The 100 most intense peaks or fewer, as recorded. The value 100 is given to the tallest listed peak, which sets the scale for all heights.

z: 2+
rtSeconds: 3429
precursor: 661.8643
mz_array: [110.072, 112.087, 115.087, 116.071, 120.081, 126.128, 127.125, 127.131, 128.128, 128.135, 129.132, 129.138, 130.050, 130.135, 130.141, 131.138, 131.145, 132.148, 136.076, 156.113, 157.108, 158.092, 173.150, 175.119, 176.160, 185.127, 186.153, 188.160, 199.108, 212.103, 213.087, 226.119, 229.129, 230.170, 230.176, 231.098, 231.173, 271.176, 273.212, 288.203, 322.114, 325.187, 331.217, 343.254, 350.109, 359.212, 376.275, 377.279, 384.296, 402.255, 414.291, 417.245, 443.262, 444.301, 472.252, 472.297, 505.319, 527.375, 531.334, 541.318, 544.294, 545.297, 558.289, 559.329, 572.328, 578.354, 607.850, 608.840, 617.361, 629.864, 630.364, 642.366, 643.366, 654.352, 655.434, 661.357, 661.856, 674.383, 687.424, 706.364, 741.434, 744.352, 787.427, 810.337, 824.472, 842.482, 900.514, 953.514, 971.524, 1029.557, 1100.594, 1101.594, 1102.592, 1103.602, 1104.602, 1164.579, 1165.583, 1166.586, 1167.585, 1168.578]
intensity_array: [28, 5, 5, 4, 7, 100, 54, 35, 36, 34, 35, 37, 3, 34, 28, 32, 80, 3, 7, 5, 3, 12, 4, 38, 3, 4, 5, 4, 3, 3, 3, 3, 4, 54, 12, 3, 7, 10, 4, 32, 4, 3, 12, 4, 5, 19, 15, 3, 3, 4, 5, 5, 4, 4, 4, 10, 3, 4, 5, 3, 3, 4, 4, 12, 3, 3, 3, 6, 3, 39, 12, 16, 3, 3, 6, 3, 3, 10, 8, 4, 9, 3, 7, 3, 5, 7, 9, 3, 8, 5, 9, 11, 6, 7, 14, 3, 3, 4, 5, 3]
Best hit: [TMT6plex]-ELSM[Oxidation]VTELR, near certain
Chemical formula: C53[13C]4H100N13[15N]O19S; Precursor error: +2.0 ppm; Explained intensity: 73%; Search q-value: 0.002; Protein match: Golgin subfamily B member 1 (GOLGB1, Q14789); Location: 755-763; Observed mass: 1321.714 Da; Order not fixed by the main ion series: V5-T6
Annotation: 112.09 Imm-R-NH3, 126.13 reporter, 127.13 reporter, 127.13 reporter, 128.13 reporter, 128.14 reporter, 129.13 reporter, 129.14 reporter, 130.14 reporter, 130.14 reporter, 131.14 reporter, 131.15 reporter, 132.15 reporter 13C, 157.11 y1-H2O, 158.09 y1-NH3, 175.12 y1, 230.17 cleaved tag, 231.17 cleaved tag 13C, 271.18 y2-NH3, 288.20 y2, 331.22 a1, 359.21 b1, 417.25 y3, 444.30 a2, 472.30 b2, 531.33 a3, 541.32 b3-H2O, 559.33 b3, 617.36 y5, 629.86 p-CH4SO²⁺, 630.36 p-CH4SO²⁺ 13C, 642.37 b4-CH4SO, 643.37 b4-CH4SO 13C, 706.36 b4, 741.43 b5-CH4SO, 787.43 b5-H2O, 842.48 b6-CH4SO, 900.51 y8-CH4SO, 971.52 b7-CH4SO

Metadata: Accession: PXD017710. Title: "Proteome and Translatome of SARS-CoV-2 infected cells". Sample: Homo sapiens. Experimental condition: run type: fraction series; material: cells; fraction: 3. Cleaved with trypsin. Mass spectrometer: Q Exactive HF. Fragmentation method: HCD.